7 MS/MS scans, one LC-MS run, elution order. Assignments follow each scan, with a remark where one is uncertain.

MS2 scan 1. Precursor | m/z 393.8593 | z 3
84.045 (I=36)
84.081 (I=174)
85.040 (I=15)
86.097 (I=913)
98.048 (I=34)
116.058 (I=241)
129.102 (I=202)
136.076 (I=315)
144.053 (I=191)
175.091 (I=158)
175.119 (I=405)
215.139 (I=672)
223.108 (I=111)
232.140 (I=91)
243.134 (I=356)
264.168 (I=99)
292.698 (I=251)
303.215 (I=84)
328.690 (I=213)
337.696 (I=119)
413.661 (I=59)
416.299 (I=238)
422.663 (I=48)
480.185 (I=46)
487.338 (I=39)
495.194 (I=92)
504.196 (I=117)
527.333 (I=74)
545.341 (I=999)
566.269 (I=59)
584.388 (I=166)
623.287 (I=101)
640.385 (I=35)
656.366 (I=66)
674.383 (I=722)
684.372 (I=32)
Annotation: none
Proposed peptide: no reliable match

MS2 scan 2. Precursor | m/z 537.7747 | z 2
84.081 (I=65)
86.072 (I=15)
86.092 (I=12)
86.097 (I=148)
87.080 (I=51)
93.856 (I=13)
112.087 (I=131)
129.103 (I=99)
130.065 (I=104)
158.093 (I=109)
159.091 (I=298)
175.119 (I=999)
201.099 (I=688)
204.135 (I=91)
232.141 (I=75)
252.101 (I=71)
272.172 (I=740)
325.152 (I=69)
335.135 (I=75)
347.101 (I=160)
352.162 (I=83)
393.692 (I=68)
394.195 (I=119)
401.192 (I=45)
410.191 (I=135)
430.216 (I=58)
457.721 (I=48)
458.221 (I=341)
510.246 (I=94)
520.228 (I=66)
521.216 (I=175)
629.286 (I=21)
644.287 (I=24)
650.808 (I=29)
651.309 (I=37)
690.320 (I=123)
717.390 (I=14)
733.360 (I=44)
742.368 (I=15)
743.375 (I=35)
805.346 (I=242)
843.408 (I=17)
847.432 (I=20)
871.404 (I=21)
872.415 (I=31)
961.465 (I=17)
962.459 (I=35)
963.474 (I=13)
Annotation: none
Proposed peptide: no confident match

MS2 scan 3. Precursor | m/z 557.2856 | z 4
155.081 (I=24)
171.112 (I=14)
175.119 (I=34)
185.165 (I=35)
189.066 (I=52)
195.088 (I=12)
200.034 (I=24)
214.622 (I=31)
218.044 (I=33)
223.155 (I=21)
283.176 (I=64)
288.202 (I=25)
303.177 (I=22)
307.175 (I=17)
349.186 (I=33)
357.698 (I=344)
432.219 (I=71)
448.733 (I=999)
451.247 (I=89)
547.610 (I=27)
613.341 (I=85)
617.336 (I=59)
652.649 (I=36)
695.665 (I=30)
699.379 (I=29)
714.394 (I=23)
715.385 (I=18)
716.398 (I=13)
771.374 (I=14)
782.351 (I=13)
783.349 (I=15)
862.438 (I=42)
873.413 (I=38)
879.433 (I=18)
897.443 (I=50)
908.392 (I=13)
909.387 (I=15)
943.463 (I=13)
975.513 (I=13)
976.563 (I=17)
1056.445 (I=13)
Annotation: none
Proposed peptide: no peptide assigned

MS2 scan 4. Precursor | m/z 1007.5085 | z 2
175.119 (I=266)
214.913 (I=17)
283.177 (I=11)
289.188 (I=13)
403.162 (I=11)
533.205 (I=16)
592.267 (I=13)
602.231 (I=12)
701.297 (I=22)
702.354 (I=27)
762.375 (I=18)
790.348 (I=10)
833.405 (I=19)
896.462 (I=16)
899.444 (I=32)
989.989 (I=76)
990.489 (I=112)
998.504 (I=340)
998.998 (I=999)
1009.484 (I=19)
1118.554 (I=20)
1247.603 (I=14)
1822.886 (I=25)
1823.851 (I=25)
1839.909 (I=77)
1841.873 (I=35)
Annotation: none
Proposed peptide: none found

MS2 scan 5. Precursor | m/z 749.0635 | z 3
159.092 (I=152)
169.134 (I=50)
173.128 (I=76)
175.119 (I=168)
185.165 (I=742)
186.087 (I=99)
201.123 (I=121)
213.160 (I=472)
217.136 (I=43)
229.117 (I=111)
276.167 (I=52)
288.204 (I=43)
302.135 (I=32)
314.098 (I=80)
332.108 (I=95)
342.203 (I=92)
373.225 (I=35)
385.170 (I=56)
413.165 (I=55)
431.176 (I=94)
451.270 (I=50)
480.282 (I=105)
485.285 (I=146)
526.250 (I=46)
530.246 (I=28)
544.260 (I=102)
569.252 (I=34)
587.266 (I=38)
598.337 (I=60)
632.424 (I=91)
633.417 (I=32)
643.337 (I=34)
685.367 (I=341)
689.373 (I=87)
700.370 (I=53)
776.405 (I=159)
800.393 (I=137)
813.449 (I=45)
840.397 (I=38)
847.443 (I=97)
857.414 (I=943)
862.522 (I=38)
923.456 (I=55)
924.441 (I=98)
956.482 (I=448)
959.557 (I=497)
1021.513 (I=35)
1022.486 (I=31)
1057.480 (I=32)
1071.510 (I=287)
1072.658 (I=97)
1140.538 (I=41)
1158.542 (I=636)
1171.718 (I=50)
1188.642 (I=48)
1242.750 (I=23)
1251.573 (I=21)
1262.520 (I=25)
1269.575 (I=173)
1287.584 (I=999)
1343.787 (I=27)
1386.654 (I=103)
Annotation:
ion	m/z
y_8+	959.557
b_13-NH3+	1269.575
y_8++	480.282
b_2+	186.087
y_9+	1072.658
y_5+	632.424
y_10+	1171.718
y_12+	1343.787
y_11+	1242.750
Proposed peptide: ANNSTVEGETAVIPTEPFKLK 90%
Bond coverage: 7 of 20
Protein: Chromodomain-helicase-DNA-binding protein 6 (Chd6, A3KFM7)

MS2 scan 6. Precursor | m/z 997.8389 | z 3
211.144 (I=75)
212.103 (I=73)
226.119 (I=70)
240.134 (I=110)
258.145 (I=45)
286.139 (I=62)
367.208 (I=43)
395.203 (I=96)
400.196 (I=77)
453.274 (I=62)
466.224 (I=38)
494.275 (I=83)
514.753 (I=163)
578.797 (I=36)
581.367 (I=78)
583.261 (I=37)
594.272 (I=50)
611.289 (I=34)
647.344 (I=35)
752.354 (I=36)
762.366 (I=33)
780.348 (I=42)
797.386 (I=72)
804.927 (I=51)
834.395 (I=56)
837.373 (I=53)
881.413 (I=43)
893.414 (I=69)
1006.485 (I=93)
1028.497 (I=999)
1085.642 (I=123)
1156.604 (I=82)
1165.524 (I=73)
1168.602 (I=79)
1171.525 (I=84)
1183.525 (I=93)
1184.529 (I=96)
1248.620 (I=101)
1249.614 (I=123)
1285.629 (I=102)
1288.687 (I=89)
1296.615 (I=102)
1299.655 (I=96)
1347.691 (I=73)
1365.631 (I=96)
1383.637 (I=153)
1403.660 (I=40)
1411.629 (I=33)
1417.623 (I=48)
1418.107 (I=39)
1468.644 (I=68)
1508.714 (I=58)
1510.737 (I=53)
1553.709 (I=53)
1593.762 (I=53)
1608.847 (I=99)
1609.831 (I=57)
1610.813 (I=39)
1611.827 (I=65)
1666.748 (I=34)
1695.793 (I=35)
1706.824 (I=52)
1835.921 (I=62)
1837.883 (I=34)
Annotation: none
Proposed peptide: no peptide assigned
Part of the spectrum fits: VGEVTYVELLMDAEGKSR/2 at m/z 998.51, with b_3+ 286.139, y_6+ 647.344, y_8+ 893.414, y_11+ 1248.620, y_12+ 1347.691

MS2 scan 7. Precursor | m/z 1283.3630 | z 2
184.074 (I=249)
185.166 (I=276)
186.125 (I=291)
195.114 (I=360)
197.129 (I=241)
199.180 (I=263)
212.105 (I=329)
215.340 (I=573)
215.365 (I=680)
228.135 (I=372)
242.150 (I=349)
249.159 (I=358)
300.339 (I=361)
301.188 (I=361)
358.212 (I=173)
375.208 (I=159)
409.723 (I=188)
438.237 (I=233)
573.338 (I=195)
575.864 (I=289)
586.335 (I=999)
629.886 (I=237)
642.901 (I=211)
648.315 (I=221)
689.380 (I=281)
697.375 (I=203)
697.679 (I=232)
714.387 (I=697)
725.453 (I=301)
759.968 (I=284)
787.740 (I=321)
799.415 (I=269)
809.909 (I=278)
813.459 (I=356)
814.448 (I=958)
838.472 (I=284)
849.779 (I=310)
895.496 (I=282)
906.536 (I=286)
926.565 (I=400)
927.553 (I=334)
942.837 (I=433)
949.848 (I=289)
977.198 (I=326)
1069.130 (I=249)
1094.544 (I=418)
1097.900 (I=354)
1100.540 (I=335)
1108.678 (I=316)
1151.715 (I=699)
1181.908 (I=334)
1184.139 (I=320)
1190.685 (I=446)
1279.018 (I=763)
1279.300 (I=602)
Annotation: none
Proposed peptide: no reliable match

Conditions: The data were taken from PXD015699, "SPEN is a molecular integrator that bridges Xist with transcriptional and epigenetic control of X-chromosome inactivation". Source species: Mus musculus. The sample: material: nuclear extract; extract: GFP-trap immunoprecipitate. Digest: trypsin. The instrument was Q Exactive HF-X, and the fragmentation method was HCD.